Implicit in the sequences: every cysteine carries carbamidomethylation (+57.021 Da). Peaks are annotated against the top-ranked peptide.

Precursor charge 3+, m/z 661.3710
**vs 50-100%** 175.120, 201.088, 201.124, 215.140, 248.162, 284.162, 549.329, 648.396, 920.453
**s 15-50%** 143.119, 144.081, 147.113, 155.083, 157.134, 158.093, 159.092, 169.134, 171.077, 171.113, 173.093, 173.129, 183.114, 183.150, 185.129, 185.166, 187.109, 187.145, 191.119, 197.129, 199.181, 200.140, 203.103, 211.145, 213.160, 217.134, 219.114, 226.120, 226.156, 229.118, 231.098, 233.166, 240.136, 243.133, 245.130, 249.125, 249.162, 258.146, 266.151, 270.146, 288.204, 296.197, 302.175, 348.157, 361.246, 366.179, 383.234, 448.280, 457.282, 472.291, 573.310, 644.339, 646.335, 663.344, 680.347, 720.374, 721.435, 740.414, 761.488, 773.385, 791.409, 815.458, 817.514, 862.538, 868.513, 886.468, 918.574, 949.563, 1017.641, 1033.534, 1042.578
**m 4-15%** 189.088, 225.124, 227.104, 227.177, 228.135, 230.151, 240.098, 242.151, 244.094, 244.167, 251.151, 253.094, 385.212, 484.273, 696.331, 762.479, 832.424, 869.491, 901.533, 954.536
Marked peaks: {"y(1) +K": 147.113, "y(2) +T": 248.162, "y(3) +L": 361.246, "y(4) +S": 448.280, "y(5) +T": 549.329, "y(6) +V": 648.396, "y(7) +I": 761.488, "y(8) +T": 862.538, "y(9) +S": 949.563, "y(16)²⁺": 869.491, "b(2) +FP": 245.130, "b(5) +KAE": 573.310, "b(6) +F": 720.374, "b(7) +A": 791.409, "b(8) +E": 920.453, "b(9) +I": 1033.534, "y(2)-H2O": 230.151, "a(2)": 217.134, "int. IST-H2O": 284.162, "int. IST": 302.175, "int. AEF": 348.157, "int. PKAEFA": 644.339}
Proposed peptides:
  FPKAEFAEISTIVTSLTK	0.99
PTMs: none
Error: +7.0 ppm
Matched intensity: 32%
Cleavages seen: 14 of 17
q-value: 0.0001
Protein: Albumin (ALB, Q6WDN9)
Protein positions: 247-264
Neutral mass: 1981.091 Da

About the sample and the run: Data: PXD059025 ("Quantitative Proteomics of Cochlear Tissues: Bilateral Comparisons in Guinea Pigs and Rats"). Species in the dataset: Rattus norvegicus and Cavia porcellus. The sample: run type: fraction series; material: cochlea (whole tissue); health: healthy; extract: SDS-PAGE in-gel trypsin digest; fraction: gel slice 4. Digestion was done with trypsin. Fragmentation by HCD; spectra measured on Q Exactive.